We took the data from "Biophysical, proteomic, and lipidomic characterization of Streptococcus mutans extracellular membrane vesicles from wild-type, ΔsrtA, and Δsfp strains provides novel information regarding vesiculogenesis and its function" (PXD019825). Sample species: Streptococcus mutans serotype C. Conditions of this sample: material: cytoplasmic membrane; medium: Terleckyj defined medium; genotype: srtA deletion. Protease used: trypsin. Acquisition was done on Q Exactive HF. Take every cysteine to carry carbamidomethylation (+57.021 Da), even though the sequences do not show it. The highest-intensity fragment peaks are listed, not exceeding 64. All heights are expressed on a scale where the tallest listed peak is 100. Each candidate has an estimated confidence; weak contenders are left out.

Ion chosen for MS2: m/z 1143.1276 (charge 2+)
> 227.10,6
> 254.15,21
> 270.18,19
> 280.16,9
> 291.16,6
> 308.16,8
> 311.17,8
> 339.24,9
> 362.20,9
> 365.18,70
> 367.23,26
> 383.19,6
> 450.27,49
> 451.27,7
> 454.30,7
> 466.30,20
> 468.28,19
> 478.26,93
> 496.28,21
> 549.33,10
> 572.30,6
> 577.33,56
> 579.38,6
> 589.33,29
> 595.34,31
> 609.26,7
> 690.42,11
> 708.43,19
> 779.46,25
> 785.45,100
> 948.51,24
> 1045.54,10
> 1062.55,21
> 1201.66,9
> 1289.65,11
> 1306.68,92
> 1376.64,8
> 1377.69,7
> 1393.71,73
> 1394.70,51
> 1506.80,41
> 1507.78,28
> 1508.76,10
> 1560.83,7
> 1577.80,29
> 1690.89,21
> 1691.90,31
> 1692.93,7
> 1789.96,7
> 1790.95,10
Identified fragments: 227.10 = b2+, 254.15 = PVG internal, 270.18 = VGL internal, 291.16 = y3+, 308.16 = b3-H2O+, 311.17 = PVN internal, 362.20 = y4+, 365.18 = b4-H2O+, 367.23 = PVGL internal, 383.19 = b4+, 466.30 = PVGLV internal, 468.28 = a5+, 478.26 = b5-H2O+, 496.28 = b5+, 572.30 = y6-NH3+, 577.33 = b6-H2O+, 579.38 = PVGLVL internal, 589.33 = y6+, 595.34 = b6+, 690.42 = b7-H2O+, 708.43 = b7+, 779.46 = b8+, 785.45 = y8+, 948.51 = y9+, 1045.54 = y10-NH3+, 1062.55 = y10+, 1289.65 = y12-NH3+, 1306.68 = y12+, 1393.71 = y13+, 1506.80 = y14+, 1560.83 = y15-NH3+, 1577.80 = y15+, 1690.89 = y16+, 1691.90 = y16+ iso1, 1789.96 = y17+, 1790.95 = y17+ iso1
Top candidate: EPVGLVLAISPFNYPVNLAGSK
Posterior probability: 0.99
Elemental formula: C107H169N25O30
Precursor error: -2.7 ppm
Matched intensity: 82%
Bond coverage: 14 of 21
From protein: NADP-dependent glyceraldehyde-3-phosphate dehydrogenase (gapN, Q59931)
Neutral mass: 2284.241 Da
Residues the ladder does not order: E1-P2, V3-G4, P11-F12, P15-V16, N17-L18, G20-K22